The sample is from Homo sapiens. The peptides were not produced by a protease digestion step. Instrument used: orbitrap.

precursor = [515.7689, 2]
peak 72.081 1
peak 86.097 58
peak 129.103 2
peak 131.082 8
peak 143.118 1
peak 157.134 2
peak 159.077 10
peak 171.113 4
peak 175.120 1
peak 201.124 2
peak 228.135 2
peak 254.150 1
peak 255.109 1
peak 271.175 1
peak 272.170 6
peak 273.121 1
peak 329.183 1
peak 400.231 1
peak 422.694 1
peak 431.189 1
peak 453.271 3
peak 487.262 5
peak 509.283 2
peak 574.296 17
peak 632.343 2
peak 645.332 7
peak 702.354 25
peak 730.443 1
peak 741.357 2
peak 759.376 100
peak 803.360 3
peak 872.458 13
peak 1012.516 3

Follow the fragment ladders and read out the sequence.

A precursor at m/z 515.7689 with charge 2+ means a neutral mass of 1029.523 Da.

Reading the y ions from the C-terminus, with water plus a proton (19.018) as the start:
y1 175.120: +156.102 = R
y2 272.170: +97.050 = P
y3 400.231: +128.061 = Q
y4 487.262: +87.031 = S
y5 574.296: +87.034 = S
y6 645.332: +71.036 = A
y7 702.354: +57.022 = G
y9 872.458: +170.104 = a gap, perhaps A + V, or G + L/I
What is left from the last y ion to MH+: 158.07 = a gap, perhaps A + S, or G + T

From a start of one proton (1.007), the b ions read from the N-terminal end:
b2 159.077: +158.070 = a gap, perhaps A + S, or G + T
b4 329.183: +170.106 = a gap, perhaps A + V, or G + L/I

These steps get as far as [158.070][170.106]GASSQPR, leaving the gaps open.

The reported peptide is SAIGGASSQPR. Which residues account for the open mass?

SA accounts for the 158.070 gap (calc. 158.069).
IG accounts for the 170.106 gap (calc. 170.106).
The whole peptide comes to 1029.520 Da, against 1029.523 measured.

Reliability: almost certain, 99%
Fragment assignments:
- imm(L/I), 86.097
- y7, 702.354
- y5, 574.296
- y9, 872.458
- b2, 159.077
- a2, 131.082
- y6, 645.332
- y2, 272.170
- y4, 487.262
- IG internal, 171.113
- b9-H2O, 741.357
- IGG internal, 228.135
- b3-H2O, 254.150
- y1, 175.120
- y3, 400.231
- GGAS internal, 273.121
- b4, 329.183
- IG-CO internal, 143.118